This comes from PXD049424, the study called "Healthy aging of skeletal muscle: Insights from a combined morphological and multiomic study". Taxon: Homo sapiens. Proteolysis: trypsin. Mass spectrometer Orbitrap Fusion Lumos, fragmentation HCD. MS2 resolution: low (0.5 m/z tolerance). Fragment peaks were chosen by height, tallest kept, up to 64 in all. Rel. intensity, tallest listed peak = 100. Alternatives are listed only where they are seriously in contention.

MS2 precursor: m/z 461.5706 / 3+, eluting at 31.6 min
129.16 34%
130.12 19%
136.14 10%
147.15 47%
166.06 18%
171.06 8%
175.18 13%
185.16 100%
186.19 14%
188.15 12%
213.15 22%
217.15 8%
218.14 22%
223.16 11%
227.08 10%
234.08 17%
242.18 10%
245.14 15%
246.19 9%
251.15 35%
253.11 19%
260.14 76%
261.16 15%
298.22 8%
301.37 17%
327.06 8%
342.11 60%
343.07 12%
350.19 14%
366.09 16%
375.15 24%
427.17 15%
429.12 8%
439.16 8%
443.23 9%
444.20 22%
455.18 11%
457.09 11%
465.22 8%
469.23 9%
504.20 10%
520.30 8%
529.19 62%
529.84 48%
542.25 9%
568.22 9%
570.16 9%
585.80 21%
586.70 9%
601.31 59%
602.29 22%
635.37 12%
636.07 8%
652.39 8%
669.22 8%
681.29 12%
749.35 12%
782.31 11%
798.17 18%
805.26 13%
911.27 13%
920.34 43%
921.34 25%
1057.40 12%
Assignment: LVIHDCTPEDIK
How sure: 99%
Modified residues: none
Calculated monoisotopic mass: 1381.6912 Da
Explained intensity: 52%
Protein match: Titin (TTN, Q8WZ42)
Residues the ladder does not order: none
Assigned peaks:
a2	185.16
y2	260.14
y9²⁺	529.19
y5	601.31
y1	147.15
y8	920.34
y1-H2O	129.16
y8 M+1	921.34
y3	375.15
b2	213.15
y5 M+1	602.29
y10²⁺	585.80
y5²⁺	301.37
y7	805.26
y3²⁺	188.15
b6	681.29
y11²⁺	635.37
y9	1057.40
b7	782.31
y4	504.20
y2-H2O	242.18
a3	298.22